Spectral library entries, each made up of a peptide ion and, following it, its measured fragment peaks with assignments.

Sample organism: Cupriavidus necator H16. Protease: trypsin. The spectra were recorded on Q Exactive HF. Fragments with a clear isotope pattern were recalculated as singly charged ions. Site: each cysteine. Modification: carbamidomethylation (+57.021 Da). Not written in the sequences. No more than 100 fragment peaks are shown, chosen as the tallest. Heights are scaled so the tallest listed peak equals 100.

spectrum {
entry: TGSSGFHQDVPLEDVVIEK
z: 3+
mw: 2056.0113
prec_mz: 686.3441
101.0716 ... 8 [imm(Q)];
102.0557 ... 11 [imm(E)];
110.0716 ... 45 [imm(H)];
112.0758 ... 4;
113.0713 ... 10;
115.0868 ... 5;
116.0712 ... 7;
120.0811 ... 18 [imm(F)];
125.8331 ... 3;
129.0664 ... 3;
129.1024 ... 32 [y1-H2O];
130.0869 ... 19 [y1-NH3];
131.0816 ... 60 [a2];
136.0755 ... 4;
141.0653 ... 4 [b2-H2O];
143.1183 ... 7;
145.0611 ... 5 [int. GS];
147.1130 ... 38 [y1];
155.0932 ... 6;
157.0614 ... 5;
157.1335 ... 6;
159.0615 ... 6;
159.0765 ... 100 [b2];
166.0864 ... 8;
169.1332 ... 3;
171.1125 ... 5;
171.1488 ... 3;
175.1194 ... 4;
178.0531 ... 8;
183.1496 ... 69 [int. PL-CO];
185.1651 ... 5 [int. VI-CO];
187.1084 ... 9 [int. DV-CO];
200.1038 ... 4;
204.1345 ... 3;
211.1437 ... 31 [int. PL];
213.1595 ... 4 [int. VI];
214.0819 ... 6;
215.1029 ... 8 [int. DV];
215.1396 ... 6 [int. LE-CO];
218.1141 ... 4 [a3];
226.3865 ... 3;
227.0670 ... 6 [int. ED-H2O];
228.0988 ... 7 [b3-H2O];
240.1350 ... 11;
243.1337 ... 7 [int. LE];
244.0934 ... 6 [int. QD];
245.0765 ... 9 [int. ED];
246.1082 ... 10 [b3];
258.1456 ... 30 [y2-H2O];
266.1257 ... 7 [int. HQ];
276.1564 ... 24 [y2];
314.1698 ... 16 [int. DVV];
315.1311 ... 6 [b4-H2O];
340.1869 ... 21 [int. PLE];
343.1622 ... 3 [int. QDV];
344.1469 ... 15 [int. EDV];
354.9414 ... 3;
358.1624 ... 5 [int. LED];
381.1533 ... 15 [int. HQD];
389.2386 ... 34 [y3];
397.2070 ... 4;
425.1998 ... 3;
443.2128 ... 12 [int. EDVV];
455.2142 ... 49 [int. PLED];
480.2225 ... 4 [int. HQDV];
488.2340 ... 4;
488.3071 ... 20 [y4];
516.2220 ... 4;
521.2954 ... 5 [y9 2+];
526.2886 ... 10;
528.2258 ... 3;
554.2819 ... 24 [int. PLEDV];
556.2985 ... 7;
585.2388 ... 12;
587.3768 ... 11 [y5];
625.3605 ... 5;
653.3530 ... 24 [int. PLEDVV];
656.2914 ... 5;
672.2724 ... 15;
674.2823 ... 6 [b7];
684.3087 ... 4;
702.4048 ... 14 [y6];
719.7508 ... 3;
759.3049 ... 12;
766.4222 ... 5;
771.3413 ... 5;
802.3420 ... 4 [b8];
816.3292 ... 12;
831.4478 ... 44 [y7];
858.3752 ... 14;
895.4552 ... 4;
899.3708 ... 8 [b9-H2O];
915.3950 ... 13;
917.3777 ... 64 [b9];
944.5290 ... 26 [y8];
988.4445 ... 12 [a10];
998.4370 ... 8 [b10-H2O];
1016.4379 ... 38 [b10];
1041.5850 ... 61 [y9]
}
Assignment confidence: 0.99

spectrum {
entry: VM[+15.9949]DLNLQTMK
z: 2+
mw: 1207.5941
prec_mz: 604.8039
101.0713 ... 7 [imm(Q)];
104.0533 ... 8 [imm(M)];
108.7173 ... 3;
109.5927 ... 4;
129.1024 ... 12 [y1-H2O];
130.0865 ... 12 [y1-NH3];
137.2534 ... 3;
140.7025 ... 4;
147.1126 ... 18 [y1];
155.1180 ... 16;
166.0864 ... 100;
183.1132 ... 12 [b2-CH4SO];
199.0717 ... 4;
217.0652 ... 4;
228.1347 ... 4;
229.1169 ... 5;
230.0844 ... 10;
230.1088 ... 4;
232.8394 ... 3;
247.1108 ... 9 [b2];
263.0695 ... 13;
278.1527 ... 8 [y2];
343.1594 ... 6 [int. DLN];
362.1381 ... 13 [b3];
379.1999 ... 15 [y3];
484.3138 ... 3;
507.2585 ... 6 [y4];
544.5507 ... 3;
620.3474 ... 7 [y5];
734.3856 ... 7 [y6];
784.5369 ... 4;
847.4597 ... 5;
962.4929 ... 15 [y8];
1000.3593 ... 4;
1016.1354 ... 4
}
Assignment confidence: 0.99

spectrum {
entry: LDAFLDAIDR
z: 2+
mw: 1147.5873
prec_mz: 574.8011
103.0548 ... 2;
110.0716 ... 5;
112.0871 ... 4 [imm(R-NH3)];
113.0714 ... 3;
115.0866 ... 3;
116.0708 ... 3;
120.0811 ... 56 [imm(F)];
129.1022 ... 4;
136.0755 ... 3;
157.1336 ... 11;
158.0561 ... 3;
158.0925 ... 6 [y1-NH3];
159.0757 ... 5 [int. DA-CO];
173.0926 ... 2;
173.1295 ... 3;
175.1023 ... 4;
175.1192 ... 62 [y1];
183.1131 ... 24;
187.0719 ... 6 [int. DA];
191.1180 ... 19 [int. AF-CO];
201.1235 ... 33 [a2];
219.1127 ... 13 [int. AF];
229.1183 ... 100 [b2];
233.1637 ... 7 [int. FL-CO];
254.1502 ... 4;
261.1591 ... 4 [int. FL];
272.1607 ... 3 [a3];
273.1187 ... 8 [y2-NH3];
282.1461 ... 3 [b3-H2O];
290.1453 ... 7 [y2];
300.1552 ... 51 [b3];
331.1660 ... 2;
334.1386 ... 9 [int. DAF];
341.2144 ... 3;
342.5829 ... 2;
368.2110 ... 2;
376.1844 ... 4 [int. FLD];
401.2163 ... 8;
402.2000 ... 3;
403.2276 ... 6 [y3];
419.2275 ... 5 [a4];
447.2244 ... 6 [b4];
466.6309 ... 2;
474.2680 ... 43 [y4];
572.2691 ... 2 [y5-NH3];
589.2946 ... 47 [y5];
702.2498 ... 4;
702.3771 ... 49 [y6];
849.4440 ... 25 [y7];
920.4833 ... 32 [y8];
1035.5057 ... 21 [y9]
}
Assignment confidence: 0.99

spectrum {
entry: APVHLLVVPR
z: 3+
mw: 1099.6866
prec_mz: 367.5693
110.0716 ... 100 [imm(H)];
112.0873 ... 4 [imm(R-NH3)];
115.0870 ... 4;
116.0708 ... 2;
120.0811 ... 4;
136.0868 ... 2;
138.0661 ... 8;
140.0818 ... 7;
141.1023 ... 11 [a2];
144.7062 ... 2;
157.1083 ... 2 [y1-H2O];
158.0923 ... 6 [y1-NH3];
164.1180 ... 2;
166.0611 ... 8;
169.0973 ... 3 [b2];
169.1337 ... 15 [int. PV-CO];
171.1494 ... 5;
175.1193 ... 35 [y1];
178.1340 ... 4;
179.1173 ... 2;
185.1651 ... 4 [int. LV-CO];
197.1289 ... 4 [int. PV];
199.1798 ... 3 [int. LL-CO];
209.1387 ... 6 [int. VH-CO];
210.2489 ... 12;
212.1390 ... 2;
213.1598 ... 5 [int. LV];
214.1550 ... 3;
220.1085 ... 7;
223.1552 ... 18 [int. HL-CO];
227.1744 ... 3 [int. LL];
237.1350 ... 17 [int. VH];
247.1180 ... 3;
251.1502 ... 22 [int. HL];
255.1451 ... 28 [y2-NH3];
265.1293 ... 10;
272.1716 ... 55 [y2];
318.4846 ... 1;
334.1870 ... 28 [int. PVH];
346.2226 ... 4;
350.2187 ... 4 [int. VHL];
354.2141 ... 3 [y3-NH3];
360.2032 ... 2;
364.2343 ... 3 [int. HLL];
371.2405 ... 31 [y3];
377.2297 ... 3 [a4];
378.2147 ... 17;
405.2233 ... 6 [b4];
417.2713 ... 3 [y7 2+];
419.2786 ... 3;
447.2721 ... 16 [int. PVHL];
463.3079 ... 2;
470.3088 ... 45 [y4];
473.2906 ... 2;
518.3103 ... 4 [b5];
557.2090 ... 2;
560.3543 ... 8 [int. PVHLL];
583.3934 ... 36 [y5];
603.3950 ... 2 [a6];
631.3976 ... 4 [b6];
659.4239 ... 3 [int. PVHLLV];
696.4767 ... 28 [y6];
833.5322 ... 7 [y7]
}
Assignment confidence: 0.99